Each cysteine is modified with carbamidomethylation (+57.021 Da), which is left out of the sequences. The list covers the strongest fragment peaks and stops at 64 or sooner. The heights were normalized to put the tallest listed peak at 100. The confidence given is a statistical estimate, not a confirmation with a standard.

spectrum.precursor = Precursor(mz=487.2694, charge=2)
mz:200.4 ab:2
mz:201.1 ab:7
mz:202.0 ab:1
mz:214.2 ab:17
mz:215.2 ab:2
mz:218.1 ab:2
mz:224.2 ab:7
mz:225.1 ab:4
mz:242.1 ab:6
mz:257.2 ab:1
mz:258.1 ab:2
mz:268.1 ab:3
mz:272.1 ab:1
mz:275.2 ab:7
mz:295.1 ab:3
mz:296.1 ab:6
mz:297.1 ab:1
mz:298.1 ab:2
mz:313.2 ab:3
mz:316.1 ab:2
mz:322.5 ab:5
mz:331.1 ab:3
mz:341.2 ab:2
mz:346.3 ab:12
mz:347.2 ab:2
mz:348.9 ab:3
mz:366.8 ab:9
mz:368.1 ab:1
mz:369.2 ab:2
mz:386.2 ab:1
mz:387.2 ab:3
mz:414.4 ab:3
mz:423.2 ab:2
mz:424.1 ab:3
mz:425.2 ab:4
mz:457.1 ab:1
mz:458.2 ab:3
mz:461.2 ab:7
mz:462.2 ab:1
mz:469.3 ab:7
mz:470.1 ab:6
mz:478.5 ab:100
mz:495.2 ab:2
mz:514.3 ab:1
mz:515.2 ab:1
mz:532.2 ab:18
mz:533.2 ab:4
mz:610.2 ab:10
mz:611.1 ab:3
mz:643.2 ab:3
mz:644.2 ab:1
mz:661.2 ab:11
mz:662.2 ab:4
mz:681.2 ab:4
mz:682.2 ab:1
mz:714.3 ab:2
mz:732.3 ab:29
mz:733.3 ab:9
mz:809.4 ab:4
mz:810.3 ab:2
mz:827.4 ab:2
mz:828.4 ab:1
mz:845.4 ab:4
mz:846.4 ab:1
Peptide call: QLAEADAKK (confident)
Elemental formula: C41H72N12O15
Calculated monoisotopic mass: 972.5240 Da
Matched intensity: 77%
Cleavages seen: 7 of 8
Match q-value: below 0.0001
Measured neutral mass: 972.524 Da
Residues the ladder does not order: none
Ions assigned: y2 = 275.2, y3 = 346.3, y4 = 461.2, y5 = 532.2, y6 = 661.2, y6++ = 331.1, y7 = 732.3, y7++ = 366.8, y8 = 845.4, b2 = 242.1, b3 = 313.2, y6-H2O = 643.2, b2-H2O = 224.2, b3-H2O = 295.1, b3-NH3 = 296.1, b4-H2O = 424.1, b4-NH3 = 425.2, b6-H2O = 610.2, b7-H2O = 681.2, b8-H2O = 809.4, a2 = 214.2, precursor-H2O++ = 478.5, y4 13C = 462.2, y5 13C = 533.2, y6-H2O 13C = 644.2, y6 13C = 662.2, y7 13C = 733.3, y8 13C = 846.4

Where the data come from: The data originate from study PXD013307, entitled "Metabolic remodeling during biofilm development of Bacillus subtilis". The sample was taken from Bacillus subtilis subsp. subtilis NCIB 3610 = ATCC 6051 = DSM 10. Experimental condition: strain: NCIB 3610; material: pellicle biofilm cells; time: 28 h. Proteins were digested with trypsin. The peptide ions were fragmented by HCD. Fragment tolerance: 0.5 m/z.